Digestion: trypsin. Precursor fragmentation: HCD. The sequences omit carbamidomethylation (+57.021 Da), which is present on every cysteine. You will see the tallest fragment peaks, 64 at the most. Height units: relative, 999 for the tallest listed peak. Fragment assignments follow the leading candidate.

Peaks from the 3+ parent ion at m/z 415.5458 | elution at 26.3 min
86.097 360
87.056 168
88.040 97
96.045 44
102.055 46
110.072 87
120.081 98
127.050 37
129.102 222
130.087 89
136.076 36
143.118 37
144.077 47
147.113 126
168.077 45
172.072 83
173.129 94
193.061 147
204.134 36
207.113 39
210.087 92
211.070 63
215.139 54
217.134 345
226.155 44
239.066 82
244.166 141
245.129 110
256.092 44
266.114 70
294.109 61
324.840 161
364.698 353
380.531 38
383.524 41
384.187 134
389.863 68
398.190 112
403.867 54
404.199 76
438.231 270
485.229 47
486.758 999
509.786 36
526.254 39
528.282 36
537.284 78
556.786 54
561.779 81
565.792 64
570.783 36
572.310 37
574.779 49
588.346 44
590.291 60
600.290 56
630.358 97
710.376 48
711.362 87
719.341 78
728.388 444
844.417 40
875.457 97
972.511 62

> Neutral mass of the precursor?
Multiplying (m/z − 1.00728) by 3 gives a neutral mass of 1243.616 Da.

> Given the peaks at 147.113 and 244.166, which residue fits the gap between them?
The gap comes to 97.053. The residue that fits is proline (P), residue mass 97.053.

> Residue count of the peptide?
A total of 11 residues.

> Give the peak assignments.
- 87.06: a1
- 120.08: immonium F
- 129.10: y1-18
- 130.09: y1-17
- 144.08: a2
- 147.11: y1
- 172.07: b2
- 217.13: PF-28 internal
- 226.16: y2-18
- 244.17: y2
- 245.13: PF internal
- 256.09: b3-17
- 324.84: y8^3+
- 364.70: y6^2+
- 404.20: y3
- 438.23: y7^2+
- 485.23: PRAC internal
- 486.76: y8^2+
- 528.28: y9-18^2+
- 537.28: y9^2+
- 556.79: y10-18^2+
- 565.79: y10^2+
- 711.36: y6-17
- 728.39: y6
- 875.46: y7
- 972.51: y8

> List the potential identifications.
{"NGTPFPRACPK": "99%"}